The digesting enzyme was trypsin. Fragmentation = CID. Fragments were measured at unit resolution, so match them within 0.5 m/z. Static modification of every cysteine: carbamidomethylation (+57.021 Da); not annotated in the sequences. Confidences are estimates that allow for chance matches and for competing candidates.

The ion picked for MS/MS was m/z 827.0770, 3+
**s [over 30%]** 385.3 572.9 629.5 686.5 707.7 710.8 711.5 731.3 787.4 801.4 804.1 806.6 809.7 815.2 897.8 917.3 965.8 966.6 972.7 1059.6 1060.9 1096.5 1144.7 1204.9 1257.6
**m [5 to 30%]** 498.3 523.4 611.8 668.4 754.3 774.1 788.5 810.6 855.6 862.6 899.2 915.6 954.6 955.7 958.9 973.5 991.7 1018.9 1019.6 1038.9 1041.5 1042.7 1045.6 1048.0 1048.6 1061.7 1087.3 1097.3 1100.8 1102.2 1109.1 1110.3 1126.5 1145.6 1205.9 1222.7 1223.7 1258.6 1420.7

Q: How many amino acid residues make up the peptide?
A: Number of residues: 22.

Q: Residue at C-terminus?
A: Arginine [R].

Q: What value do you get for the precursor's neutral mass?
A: That works out to 2478.209 Da: (m/z − 1.00728) × 3.

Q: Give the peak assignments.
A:
- 385.3: y3
- 498.3: y4
- 611.8: y11^2+
- 629.5: y5
- 668.4: y12^2+ or y6-H2O
- 686.5: y6
- 710.8: b12^2+
- 754.3: b13^2+
- 787.4: y7
- 801.4: b7
- 897.8: b16^2+
- 915.6: y8
- 954.6: y9-H2O
- 955.7: y9-H2O M+1
- 972.7: y9
- 973.5: y9 M+1
- 991.7: b18^2+
- 1045.6: b9
- 1048.0: b19^2+
- 1059.6: y10
- 1087.3: y20-H2O^2+
- 1096.5: y20^2+
- 1126.5: b10-H2O
- 1144.7: b10
- 1145.6: b10 M+1
- 1222.7: y11
- 1223.7: y11 M+1
- 1257.6: b11
- 1258.6: b11 M+1
- 1420.7: b12

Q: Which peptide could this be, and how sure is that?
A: CQSLQAIDEVLYSGQTGMLSLR[+10.0083] [99%]

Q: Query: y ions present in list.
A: y3, y4, y5, y6, y7, y8, y9, y10, y11 and y20.